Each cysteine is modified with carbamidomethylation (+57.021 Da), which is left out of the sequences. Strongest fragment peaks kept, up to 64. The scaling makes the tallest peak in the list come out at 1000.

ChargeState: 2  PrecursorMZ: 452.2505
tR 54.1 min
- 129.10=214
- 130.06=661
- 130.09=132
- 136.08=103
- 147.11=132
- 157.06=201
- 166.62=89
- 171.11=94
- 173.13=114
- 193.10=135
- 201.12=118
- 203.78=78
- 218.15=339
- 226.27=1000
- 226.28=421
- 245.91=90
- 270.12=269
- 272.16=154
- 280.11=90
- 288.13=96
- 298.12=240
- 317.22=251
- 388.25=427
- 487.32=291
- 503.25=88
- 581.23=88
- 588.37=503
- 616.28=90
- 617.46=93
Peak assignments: 147.11 = y1, 218.15 = y2, 317.22 = y3, 388.25 = y4, 487.32 = y5, 588.37 = y6, 129.10 = y1-H2O, 130.09 = y1-NH3, 201.12 = y2-NH3, 298.12 = b2-H2O, 288.13 = a2, 272.16 = internal TVA
ID: EWTVAVAK, very strong, 99%
Cleavages seen: 6 of 7; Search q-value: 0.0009; From protein: Carbamoyl phosphate synthase arginine-specific large chain, chloroplastic (CHLRE_08g358580v5, A0A2K3DGA4)

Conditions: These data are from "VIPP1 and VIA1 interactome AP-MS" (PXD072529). The study's record names Synechocystis sp. PCC 6803 and Chlamydomonas reinhardtii. Conditions of this sample: extract: co-immunoprecipitation eluate, in-gel trypsin digest. Digest: trypsin. Fragmentation method: HCD.